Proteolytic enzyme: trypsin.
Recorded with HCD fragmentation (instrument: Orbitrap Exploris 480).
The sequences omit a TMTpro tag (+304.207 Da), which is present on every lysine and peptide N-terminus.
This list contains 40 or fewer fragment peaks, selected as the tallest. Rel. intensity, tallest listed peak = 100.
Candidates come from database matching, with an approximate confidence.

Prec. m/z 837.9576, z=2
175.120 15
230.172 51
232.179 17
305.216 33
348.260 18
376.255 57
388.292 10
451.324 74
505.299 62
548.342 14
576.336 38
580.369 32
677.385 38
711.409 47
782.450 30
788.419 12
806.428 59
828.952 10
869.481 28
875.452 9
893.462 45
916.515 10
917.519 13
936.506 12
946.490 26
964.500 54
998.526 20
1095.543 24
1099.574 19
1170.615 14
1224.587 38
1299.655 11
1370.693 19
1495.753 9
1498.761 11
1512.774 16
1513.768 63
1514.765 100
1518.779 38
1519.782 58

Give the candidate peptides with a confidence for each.
AEATESAMEK (0.99)

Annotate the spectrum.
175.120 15 ?
230.172 51 ?
232.179 17 ?
305.216 33 intact tag
348.260 18 a1
376.255 57 b1
388.292 10 ?
451.324 74 y1
505.299 62 b2
548.342 14 a3
576.336 38 b3
580.369 32 y2
677.385 38 b4
711.409 47 y3
782.450 30 y4
788.419 12 b5-18
806.428 59 b5
828.952 10 precursor-18^2
869.481 28 y5
875.452 9 b6-18
893.462 45 b6
916.515 10 ?
917.519 13 ?
936.506 12 a7
946.490 26 b7-18
964.500 54 b7
998.526 20 y6
1095.543 24 b8
1099.574 19 y7
1170.615 14 y8
1224.587 38 b9
1299.655 11 y9
1370.693 19 ?
1495.753 9 ?
1498.761 11 ?
1512.774 16 ?
1513.768 63 ?
1514.765 100 ?
1518.779 38 ?
1519.782 58 ?